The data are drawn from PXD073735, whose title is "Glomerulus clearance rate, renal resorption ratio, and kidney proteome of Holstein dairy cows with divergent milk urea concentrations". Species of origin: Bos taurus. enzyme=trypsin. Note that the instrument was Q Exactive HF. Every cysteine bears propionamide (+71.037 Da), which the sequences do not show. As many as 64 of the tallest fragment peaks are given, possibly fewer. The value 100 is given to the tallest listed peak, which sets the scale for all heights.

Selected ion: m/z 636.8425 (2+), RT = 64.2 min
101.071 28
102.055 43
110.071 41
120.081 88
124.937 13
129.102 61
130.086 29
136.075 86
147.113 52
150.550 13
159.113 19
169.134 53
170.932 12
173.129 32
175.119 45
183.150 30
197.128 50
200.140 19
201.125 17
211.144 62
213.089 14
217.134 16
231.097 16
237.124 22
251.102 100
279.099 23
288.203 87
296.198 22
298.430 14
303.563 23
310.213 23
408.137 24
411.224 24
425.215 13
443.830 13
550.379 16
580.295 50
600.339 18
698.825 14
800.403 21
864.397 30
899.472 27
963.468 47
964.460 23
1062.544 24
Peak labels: 101.071 = imm. Q; 175.119 = y1+; 183.150 = a2+; 211.144 = b2+; 288.203 = y2+; 296.198 = int. PVV; 310.213 = b3+; 580.295 = y9++; 800.403 = y6-CH4SO+; 864.397 = y6+; 899.472 = y7-CH4SO+; 963.468 = y7+; 1062.544 = y8+
Best hit: LPVVQM[Oxidation]WDLR (99%)
Modified residues: oxidation on M6 | Molecular formula: C58H93N15O15S | Intensity explained: 33% | Bond coverage: 6 of 9 | Organism: Bos taurus